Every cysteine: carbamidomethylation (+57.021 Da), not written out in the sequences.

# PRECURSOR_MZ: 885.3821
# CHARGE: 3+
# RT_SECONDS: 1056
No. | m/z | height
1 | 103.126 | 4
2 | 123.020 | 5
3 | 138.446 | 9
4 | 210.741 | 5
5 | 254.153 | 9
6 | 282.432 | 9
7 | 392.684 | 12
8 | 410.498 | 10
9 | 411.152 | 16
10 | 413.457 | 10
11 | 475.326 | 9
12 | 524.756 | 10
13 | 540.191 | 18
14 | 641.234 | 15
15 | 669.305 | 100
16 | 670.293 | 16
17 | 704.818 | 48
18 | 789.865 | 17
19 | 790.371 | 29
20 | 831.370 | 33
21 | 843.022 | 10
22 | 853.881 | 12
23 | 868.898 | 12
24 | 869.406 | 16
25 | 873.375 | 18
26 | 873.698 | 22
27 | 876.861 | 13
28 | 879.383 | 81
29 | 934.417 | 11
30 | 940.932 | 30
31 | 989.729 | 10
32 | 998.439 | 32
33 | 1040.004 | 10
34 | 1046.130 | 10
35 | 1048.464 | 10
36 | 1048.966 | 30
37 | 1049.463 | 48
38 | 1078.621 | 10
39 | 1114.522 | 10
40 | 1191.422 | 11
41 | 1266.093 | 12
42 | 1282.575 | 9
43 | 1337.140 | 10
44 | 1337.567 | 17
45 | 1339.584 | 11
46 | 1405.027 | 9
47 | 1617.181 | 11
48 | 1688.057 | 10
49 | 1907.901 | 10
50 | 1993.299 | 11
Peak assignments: y13++ (669.31) | y14++ (704.82) | y16++ (789.87) | y18++ (868.90) | y20++ (940.93) | y21++ (998.44) | y22++ (1048.97) | y9-H2O (934.42) | b4-H2O (411.15) | b5-H2O (540.19) | b6-H2O (641.23) | prec-H2O+++ (879.38) | y16++ 13C (790.37) | y18++ 13C (869.41) | y22++ 13C (1049.46)
Proposed peptide: EPSDETDGSSAGLAPSNSGNSGHHSTR
Match probability: 0.90
Molecular formula: C103H160N36O47
Theoretical neutral mass: 2653.1237 Da
Matched intensity: 56%
Backbone bonds with an ion: 7 of 26
Precursor neutral mass: 2653.124 Da

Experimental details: Sample conditions: run type: standard. Peptides were fragmented with HCD. These are synthetic peptides, not a digest.